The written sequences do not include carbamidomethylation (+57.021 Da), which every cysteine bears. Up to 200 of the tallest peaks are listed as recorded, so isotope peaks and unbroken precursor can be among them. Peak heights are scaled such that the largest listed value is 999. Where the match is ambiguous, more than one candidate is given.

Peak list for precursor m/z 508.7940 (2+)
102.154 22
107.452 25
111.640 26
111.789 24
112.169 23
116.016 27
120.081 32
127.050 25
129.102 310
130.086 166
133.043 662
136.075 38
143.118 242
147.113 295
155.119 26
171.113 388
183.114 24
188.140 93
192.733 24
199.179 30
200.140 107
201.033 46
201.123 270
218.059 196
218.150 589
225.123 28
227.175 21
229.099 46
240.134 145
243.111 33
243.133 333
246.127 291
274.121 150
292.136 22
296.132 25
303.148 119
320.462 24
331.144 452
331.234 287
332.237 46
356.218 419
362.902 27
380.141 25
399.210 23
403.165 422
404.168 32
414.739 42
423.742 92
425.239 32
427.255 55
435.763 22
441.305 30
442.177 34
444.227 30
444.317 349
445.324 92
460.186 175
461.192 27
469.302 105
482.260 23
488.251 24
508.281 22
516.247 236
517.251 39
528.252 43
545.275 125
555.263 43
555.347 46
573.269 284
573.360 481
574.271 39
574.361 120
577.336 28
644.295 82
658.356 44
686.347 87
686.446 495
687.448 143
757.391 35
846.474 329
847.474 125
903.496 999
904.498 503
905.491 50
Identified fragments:
147.113 → y1
218.150 → y2
331.234 → y3
444.317 → y4
573.360 → y5
686.446 → y6
846.474 → y7
423.742 → y7²⁺
903.496 → y8
171.113 → b2
331.144 → b3
444.227 → b4
573.269 → b5
686.347 → b6
129.102 → y1-H2O
130.086 → y1-NH3
200.140 → y2-H2O
201.123 → y2-NH3
555.347 → y5-H2O
414.739 → y7-H2O²⁺
555.263 → b5-H2O
143.118 → a2
303.148 → a3
545.275 → a5
658.356 → a6
199.179 → int. LI-CO
218.059 → int. GC
225.123 → int. LE-H2O
227.175 → int. LI
243.133 → int. LE
246.127 → int. CL-CO
274.121 → int. CL
356.218 → int. LEL
403.165 → int. CLE
427.255 → int. ELIA
460.186 → int. GCLE
469.302 → int. LELI
516.247 → int. CLEL
133.043 → imm(C(cam))
332.237 → y3 iso1
404.168 → int. CLE iso1
445.324 → y4 iso1
461.192 → int. GCLE iso1
517.251 → int. CLEL iso1
574.271 → b5 iso1
574.361 → y5 iso1
687.448 → y6 iso1
847.474 → y7 iso1
904.498 → y8 iso1
Sequence: LGCLELIAK (very strong, 99%)
Mods: only the fixed ones; Molecular formula: C45H81N11O13S; Theoretical neutral mass: 1015.5736 Da; Matched intensity: 90%; Measured neutral mass: 1015.573 Da; Cleavage: one end was not made by the enzyme; Order not shown by the fragments: none

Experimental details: Cleaved with trypsin. These spectra were measured on Q Exactive.